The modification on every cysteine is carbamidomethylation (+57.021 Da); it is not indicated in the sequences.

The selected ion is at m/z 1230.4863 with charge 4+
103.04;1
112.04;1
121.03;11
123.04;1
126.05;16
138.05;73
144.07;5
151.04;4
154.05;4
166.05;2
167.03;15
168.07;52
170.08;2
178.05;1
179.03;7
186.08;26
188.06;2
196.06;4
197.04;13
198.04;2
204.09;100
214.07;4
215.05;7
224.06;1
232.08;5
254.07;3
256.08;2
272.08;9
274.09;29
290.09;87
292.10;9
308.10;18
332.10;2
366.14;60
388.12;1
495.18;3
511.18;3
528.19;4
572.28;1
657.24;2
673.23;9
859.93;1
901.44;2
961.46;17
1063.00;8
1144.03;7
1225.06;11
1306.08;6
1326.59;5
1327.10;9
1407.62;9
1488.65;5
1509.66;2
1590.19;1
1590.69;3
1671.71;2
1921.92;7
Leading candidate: no peptide assigned
Measured neutral mass: 4917.916 Da

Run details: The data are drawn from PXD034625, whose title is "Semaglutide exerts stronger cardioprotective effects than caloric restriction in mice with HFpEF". Species sampled: Mus musculus. Recorded for this sample: material: blood plasma. The peptides result from digestion with trypsin. Acquired with HCD fragmentation.